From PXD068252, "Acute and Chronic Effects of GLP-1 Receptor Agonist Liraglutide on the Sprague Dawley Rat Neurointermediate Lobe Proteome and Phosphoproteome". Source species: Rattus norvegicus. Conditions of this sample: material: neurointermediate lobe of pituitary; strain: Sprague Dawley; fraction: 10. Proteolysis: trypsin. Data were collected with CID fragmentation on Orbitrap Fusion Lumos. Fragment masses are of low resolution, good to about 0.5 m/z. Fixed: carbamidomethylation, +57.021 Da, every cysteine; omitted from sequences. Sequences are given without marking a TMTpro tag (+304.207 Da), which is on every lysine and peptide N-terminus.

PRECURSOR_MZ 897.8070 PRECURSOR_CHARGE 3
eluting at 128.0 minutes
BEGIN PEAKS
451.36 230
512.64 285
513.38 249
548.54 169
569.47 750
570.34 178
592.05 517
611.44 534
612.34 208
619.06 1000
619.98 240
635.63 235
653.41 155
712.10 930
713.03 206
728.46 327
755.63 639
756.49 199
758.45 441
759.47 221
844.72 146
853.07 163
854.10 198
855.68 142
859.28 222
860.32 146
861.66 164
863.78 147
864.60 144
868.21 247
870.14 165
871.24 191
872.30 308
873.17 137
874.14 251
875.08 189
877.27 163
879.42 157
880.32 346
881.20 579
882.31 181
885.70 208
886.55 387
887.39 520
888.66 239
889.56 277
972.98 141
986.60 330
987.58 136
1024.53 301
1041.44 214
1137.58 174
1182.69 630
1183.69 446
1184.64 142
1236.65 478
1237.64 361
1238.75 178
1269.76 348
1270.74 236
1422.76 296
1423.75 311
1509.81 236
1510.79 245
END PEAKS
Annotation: y1+ = 451.36 | y2+ = 611.44 | y3+ = 758.45 | y4+ = 887.39 | y5+ = 986.60 | y7+ = 1182.69 | y7++ = 592.05 | y8+ = 1269.76 | y8++ = 635.63 | y9++ = 728.46 | b3+ = 653.41 | b6+ = 1024.53 | b7+ = 1137.58 | b8+ = 1236.65 | b8++ = 619.06 | b9+ = 1422.76 | b9++ = 712.10 | b10+ = 1509.81 | b10++ = 755.63 | b12-H2O++ = 844.72 | y2+ M+1 = 612.34 | y3+ M+1 = 759.47 | y5+ M+1 = 987.58 | y7+ M+1 = 1183.69 | b8+ M+1 = 1237.64 | y8+ M+1 = 1270.74 | b9+ M+1 = 1423.75 | b10+ M+1 = 1510.79
Match: STCLEELVWSPVVEFCK (99%)
Modified residues: only the fixed ones
Elemental formula: C109[13C]14H193N23[15N]4O35S2
Bond coverage: 11 of 16
Neutral mass: 2690.399 Da
Stretches of unproven order: S1-C3, L4-E6, P11-V12